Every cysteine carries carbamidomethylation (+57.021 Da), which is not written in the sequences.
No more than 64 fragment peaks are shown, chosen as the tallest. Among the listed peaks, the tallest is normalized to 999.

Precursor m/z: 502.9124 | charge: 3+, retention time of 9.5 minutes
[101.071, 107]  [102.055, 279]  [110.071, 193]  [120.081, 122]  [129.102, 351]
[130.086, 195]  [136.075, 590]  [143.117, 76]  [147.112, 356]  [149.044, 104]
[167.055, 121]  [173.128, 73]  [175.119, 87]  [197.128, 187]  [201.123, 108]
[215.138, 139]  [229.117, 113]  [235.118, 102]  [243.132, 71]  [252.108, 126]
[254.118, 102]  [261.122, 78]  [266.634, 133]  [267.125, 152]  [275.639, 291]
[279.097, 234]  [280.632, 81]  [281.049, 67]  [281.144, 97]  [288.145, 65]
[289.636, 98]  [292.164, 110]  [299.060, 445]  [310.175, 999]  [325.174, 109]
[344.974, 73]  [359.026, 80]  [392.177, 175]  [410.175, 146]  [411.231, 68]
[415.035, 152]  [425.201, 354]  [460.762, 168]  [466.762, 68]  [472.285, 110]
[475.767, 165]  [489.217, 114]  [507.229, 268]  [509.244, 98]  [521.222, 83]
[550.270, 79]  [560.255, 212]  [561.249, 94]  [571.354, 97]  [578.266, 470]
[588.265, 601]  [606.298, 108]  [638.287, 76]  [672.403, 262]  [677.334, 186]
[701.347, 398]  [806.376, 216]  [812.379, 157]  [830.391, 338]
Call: APHNSAVQ(+0.98)IYDYK
Match probability: 99%
PTMs: deamidation on Q8
Elemental formula: C68H99N17O22
Calculated monoisotopic mass: 1505.7151 Da
Error: +0.2 ppm
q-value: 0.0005
Protein match: Major vault protein alpha (mvpA, P34118)
Observed mass: 1505.715 Da
Annotated peaks: y1 at 147.112, y2 at 310.175, y3 at 425.201, y4 at 588.265, y5 at 701.347, y6 at 830.391, b5 at 507.229, b5^2 at 254.118, b6 at 578.266, b6^2 at 289.636, b7 at 677.334, b8 at 806.376, y1-18 at 129.102, y1-17 at 130.086, y2-18 at 292.164, y6-18 at 812.379, b3-18 at 288.145, b5-18 at 489.217, b6-18 at 560.255, b6-18^2 at 280.632, a6 at 550.270, VQ(+0.98)-28 internal at 201.123, Q(+0.98)I-28 internal at 215.138, VQ(+0.98) internal at 229.117, PH internal at 235.118, Q(+0.98)I internal at 243.132, HN internal at 252.108, YD internal at 279.097, HNSA internal at 410.175, Q(+0.98)IYD internal at 521.222, PHNSAV internal at 606.298, immonium H at 110.071, immonium Y at 136.075

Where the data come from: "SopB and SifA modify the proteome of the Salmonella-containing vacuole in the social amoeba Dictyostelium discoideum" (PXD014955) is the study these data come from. The study covers Dictyostelium discoideum and Salmonella enterica subsp. enterica serovar Typhimurium str. 14028S. Experimental condition: fraction: gel slice 3. For digestion, trypsin was used. Instrument = Q Exactive; fragmentation = HCD.